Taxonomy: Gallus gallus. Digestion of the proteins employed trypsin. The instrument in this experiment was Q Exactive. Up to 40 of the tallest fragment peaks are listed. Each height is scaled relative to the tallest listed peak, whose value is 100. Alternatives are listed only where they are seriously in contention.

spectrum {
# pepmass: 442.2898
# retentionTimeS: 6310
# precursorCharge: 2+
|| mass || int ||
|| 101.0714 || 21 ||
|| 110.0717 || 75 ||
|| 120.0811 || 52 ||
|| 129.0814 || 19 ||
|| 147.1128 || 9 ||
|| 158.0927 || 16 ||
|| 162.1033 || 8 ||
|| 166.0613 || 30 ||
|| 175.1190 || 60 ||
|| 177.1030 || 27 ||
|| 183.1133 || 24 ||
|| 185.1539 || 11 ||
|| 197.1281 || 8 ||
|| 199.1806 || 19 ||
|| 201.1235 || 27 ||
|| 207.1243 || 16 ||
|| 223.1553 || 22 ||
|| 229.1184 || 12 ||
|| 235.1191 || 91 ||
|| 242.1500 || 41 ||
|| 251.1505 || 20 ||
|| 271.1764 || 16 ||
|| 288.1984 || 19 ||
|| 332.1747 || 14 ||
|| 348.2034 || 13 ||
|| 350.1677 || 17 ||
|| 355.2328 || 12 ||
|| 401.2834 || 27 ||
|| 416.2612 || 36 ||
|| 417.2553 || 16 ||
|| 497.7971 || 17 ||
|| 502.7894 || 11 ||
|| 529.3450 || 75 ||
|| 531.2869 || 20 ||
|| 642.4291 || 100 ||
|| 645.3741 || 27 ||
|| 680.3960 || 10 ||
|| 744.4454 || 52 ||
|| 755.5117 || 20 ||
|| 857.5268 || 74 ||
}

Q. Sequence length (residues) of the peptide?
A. 8 residues.

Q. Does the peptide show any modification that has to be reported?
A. None.

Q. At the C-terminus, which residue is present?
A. The residue is arginine (R).

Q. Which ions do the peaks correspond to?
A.
101.07 a2
158.09 y1-NH3
175.12 y1
242.15 b3
271.18 y2-NH3
288.20 y2
355.23 b4
401.28 y3
529.35 y4
642.43 y5
755.51 y6

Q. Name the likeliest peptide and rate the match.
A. GAILQLLR, confident, 99%

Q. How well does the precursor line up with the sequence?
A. We calculate m/z 442.2898, so the error is 0.0 ppm.

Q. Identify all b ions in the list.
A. b3 and b4.

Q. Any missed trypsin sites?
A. Zero.